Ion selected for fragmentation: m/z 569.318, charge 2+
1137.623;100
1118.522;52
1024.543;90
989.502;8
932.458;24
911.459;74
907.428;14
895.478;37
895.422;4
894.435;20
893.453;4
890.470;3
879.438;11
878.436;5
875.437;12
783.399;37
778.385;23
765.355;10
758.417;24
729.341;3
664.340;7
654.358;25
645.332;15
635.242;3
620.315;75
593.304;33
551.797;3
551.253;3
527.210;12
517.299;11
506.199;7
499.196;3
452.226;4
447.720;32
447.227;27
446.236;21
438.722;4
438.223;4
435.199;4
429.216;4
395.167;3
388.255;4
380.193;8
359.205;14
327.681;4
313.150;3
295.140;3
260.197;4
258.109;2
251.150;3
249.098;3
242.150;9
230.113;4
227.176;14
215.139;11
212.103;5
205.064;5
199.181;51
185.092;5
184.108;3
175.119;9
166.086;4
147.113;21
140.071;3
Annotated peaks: 147.113 -> y(1), 260.197 -> y(2), 388.255 -> y(3), 517.299 -> y(4), 654.358 -> y(5), 327.681 -> y(5) 2+, 783.399 -> y(6), 911.459 -> y(7), 1024.543 -> y(8), 227.176 -> b(2), 878.436 -> b(7), 893.453 -> y(7)-H2O, 894.435 -> y(7)-NH3, 447.227 -> y(7)-H2O 2+, 447.720 -> y(7)-NH3 2+, 199.181 -> a(2), 1137.623 -> parent, 230.113 -> QE-CO internal, 242.150 -> LQ internal, 258.109 -> QE internal, 395.167 -> QEH internal
Leading candidate: ILQEHEQIK (confidence 0.99)
Elemental formula: C50H84N14O16
Intensity explained: 52%
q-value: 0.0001
Protein match: Eukaryotic translation initiation factor 3 subunit A (Eif3a, P23116)
Position in protein: 624-632
Neutral mass: 1136.621 Da
Residues the ladder does not order: none

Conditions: Organism: Mus musculus. Experimental condition: material: RNA pull-down eluate from differentiated neuronal cell lysate; extract: desthiobiotinylated RNA affinity purification. The proteins were cleaved with trypsin. The measurements were made on Q Exactive HF. The software merged each recognised isotope cluster into one peak at charge 1.